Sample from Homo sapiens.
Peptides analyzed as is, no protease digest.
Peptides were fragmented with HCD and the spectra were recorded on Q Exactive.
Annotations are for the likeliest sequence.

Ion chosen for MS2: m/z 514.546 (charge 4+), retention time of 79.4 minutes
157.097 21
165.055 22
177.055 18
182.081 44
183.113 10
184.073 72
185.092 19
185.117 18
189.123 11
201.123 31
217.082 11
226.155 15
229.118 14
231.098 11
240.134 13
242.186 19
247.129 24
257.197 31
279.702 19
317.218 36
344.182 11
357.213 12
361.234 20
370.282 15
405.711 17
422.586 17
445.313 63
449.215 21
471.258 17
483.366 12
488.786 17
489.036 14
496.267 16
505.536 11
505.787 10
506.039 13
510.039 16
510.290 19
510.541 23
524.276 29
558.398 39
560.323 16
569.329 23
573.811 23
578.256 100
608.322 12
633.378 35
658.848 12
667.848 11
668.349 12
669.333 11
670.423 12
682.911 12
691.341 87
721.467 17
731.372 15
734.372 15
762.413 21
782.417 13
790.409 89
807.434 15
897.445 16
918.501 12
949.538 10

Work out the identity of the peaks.
578.256 = b4+, 790.409 = b6+, 691.341 = b5+, 445.313 = y4+, 558.398 = y5+, 317.218 = y3+, 633.378 = y11++, 201.123 = int. EV-CO, 257.197 = int. KK, 524.276 = b8++, 573.811 = b9++, 569.329 = y10++, 510.541 = precursor-NH3++++ M+1, 449.215 = b3+, 762.413 = a6+, 361.234 = y6++, 279.702 = y5++, 242.186 = int. IK, 510.290 = precursor-NH3++++, 721.467 = y6+, 422.586 = y11+++, 510.039 = precursor-H2O++++, 560.323 = y10-H2O++, 370.282 = int. IKK, 229.118 = int. EV, 682.911 = y12++, 668.349 = b11++ M+1, 357.213 = int. VKE, 918.501 = b7+, 658.848 = b11-H2O++, 483.366 = int. IKKI, 608.322 = b10-H2O++, 667.848 = b11++, 189.123 = y2+

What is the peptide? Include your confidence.
RYEEIVKEVSTYIKKIG
Estimated probability: 90%

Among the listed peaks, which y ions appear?
y2, y3, y4, y5, y6, y10, y11 and y12.

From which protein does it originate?
Elongation factor 1-alpha 1 (EEF1A1, P68104), residues 166 to 182 (shared; other genes: 1).

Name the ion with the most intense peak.
m/z 578.256 is b4+: the first 4 residues (RYEE), charge 1+.